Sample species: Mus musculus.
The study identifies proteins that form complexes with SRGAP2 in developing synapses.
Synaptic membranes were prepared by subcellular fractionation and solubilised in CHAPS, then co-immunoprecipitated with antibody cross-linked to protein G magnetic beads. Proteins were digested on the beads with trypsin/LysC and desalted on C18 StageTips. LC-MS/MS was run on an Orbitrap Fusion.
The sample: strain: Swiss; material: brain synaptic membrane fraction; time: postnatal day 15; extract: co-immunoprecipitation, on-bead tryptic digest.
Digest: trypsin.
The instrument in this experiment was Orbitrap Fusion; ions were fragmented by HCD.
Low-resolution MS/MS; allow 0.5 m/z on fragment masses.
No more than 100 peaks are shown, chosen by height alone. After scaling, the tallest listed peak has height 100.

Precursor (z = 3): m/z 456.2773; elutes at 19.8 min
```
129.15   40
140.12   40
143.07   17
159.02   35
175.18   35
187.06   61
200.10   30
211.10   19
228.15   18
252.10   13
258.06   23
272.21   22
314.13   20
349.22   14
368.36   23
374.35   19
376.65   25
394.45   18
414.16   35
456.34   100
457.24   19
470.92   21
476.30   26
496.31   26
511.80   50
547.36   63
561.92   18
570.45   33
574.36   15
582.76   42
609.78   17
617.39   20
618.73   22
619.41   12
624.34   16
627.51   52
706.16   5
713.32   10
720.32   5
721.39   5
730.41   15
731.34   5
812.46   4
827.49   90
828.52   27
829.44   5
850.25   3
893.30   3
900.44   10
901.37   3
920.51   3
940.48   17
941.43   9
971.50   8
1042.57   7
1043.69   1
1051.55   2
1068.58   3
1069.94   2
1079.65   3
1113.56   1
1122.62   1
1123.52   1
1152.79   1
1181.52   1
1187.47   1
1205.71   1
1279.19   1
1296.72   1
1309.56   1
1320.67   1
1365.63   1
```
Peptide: INAQLPLKDKAR - almost certain, 99%
Modified residues: none | Formula: C60H107N19O17 | Monoisotopic mass: 1365.8092 Da | Explained intensity: 37% | Backbone bonds with an ion: 9 of 11 | Protein: Dephospho-CoA kinase domain-containing protein (Dcakd, Q8BHC4) | Neutral mass: 1365.810 Da | Stretches of unproven order: K8-D9, K10-A11
Assigned peaks: y7 at 827.49, y11(2+) at 627.51, y7(2+) at 414.16, y1 at 175.18, y10(2+) at 570.45, a2 at 200.10, y7 M+1 at 828.52, y11-H2O(2+) or y11-NH3(2+) at 618.73, y8(2+) at 470.92, y5 at 617.39, b2-NH3 at 211.10, y3 at 374.35, b2 at 228.15, y8 at 940.48, y6 at 730.41, b6-H2O at 619.41, y8 M+1 at 941.43, y6 M+1 at 731.34, y9 at 1068.58, y9-NH3 at 1051.55